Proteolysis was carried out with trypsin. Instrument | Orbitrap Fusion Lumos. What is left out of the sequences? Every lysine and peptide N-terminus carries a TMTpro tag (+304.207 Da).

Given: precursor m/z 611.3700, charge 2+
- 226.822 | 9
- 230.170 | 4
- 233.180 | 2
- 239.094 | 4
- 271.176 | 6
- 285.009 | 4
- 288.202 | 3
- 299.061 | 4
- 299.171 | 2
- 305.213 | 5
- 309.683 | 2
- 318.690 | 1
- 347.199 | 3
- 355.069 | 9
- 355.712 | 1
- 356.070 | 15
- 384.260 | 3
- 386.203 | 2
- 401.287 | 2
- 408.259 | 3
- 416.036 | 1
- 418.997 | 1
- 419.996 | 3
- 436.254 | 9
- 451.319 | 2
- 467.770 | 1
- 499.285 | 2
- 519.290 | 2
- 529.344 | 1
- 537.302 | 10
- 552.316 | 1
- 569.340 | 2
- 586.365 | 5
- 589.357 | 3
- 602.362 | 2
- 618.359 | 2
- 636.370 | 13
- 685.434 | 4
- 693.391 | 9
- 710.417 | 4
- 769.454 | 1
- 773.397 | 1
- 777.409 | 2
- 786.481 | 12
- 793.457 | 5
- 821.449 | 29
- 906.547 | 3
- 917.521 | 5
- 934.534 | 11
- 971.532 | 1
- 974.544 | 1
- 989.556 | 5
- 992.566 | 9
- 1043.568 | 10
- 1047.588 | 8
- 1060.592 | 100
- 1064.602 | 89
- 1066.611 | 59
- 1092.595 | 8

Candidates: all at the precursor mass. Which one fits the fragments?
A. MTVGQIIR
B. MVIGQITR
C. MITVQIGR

It's A: MTVGQIIR.

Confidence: confident, 99%
Identified fragments:
- 271.176: y2-17
- 288.202: y2
- 299.171: internal-GQI
- 305.213: tag ion
- 384.260: y3-17
- 386.203: internal-TVGQ
- 401.287: y3
- 408.259: a1
- 436.254: b1
- 519.290: b2-18
- 529.344: y4
- 537.302: b2
- 569.340: y5-17
- 586.365: y5
- 602.362: p-18^2
- 618.359: b3-18
- 636.370: b3
- 685.434: y6
- 693.391: b4
- 769.454: y7-17
- 786.481: y7
- 793.457: a5
- 821.449: b5
- 934.534: b6